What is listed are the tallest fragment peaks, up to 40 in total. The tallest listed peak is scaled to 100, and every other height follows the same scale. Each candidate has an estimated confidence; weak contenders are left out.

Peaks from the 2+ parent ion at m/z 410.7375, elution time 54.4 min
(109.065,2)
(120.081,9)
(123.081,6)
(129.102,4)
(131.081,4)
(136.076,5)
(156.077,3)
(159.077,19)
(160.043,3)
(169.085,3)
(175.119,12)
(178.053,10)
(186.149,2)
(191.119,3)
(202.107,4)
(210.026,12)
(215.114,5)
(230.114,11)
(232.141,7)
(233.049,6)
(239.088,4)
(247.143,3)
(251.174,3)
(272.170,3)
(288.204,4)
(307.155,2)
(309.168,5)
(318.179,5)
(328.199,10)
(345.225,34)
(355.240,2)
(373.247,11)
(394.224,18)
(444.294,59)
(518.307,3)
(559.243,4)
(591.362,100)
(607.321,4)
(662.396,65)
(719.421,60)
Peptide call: TGAFVLGR
Confidence: 99%
Modified residues: none
Precursor mass error: +0.2 ppm
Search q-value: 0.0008
Observed mass: 819.460 Da
Residues whose order the peaks leave open: none
Labelled peaks:
ion	m/z
imm. F	120.08
a2	131.08
b2	159.08
y1	175.12
y2-NH3	215.11
b3	230.11
y2	232.14
int. FV	247.14
int. AFV	318.18
y3-NH3	328.20
y3	345.23
y4	444.29
y5	591.36
y6	662.40
y7	719.42

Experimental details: The sample material stems from Chlamydomonas reinhardtii. Conditions of this sample: material: isolated lipid droplets; treatment: nitrogen starvation; genotype: abhd1-1 knockout. Protease: trypsin. The data come from Q Exactive HF.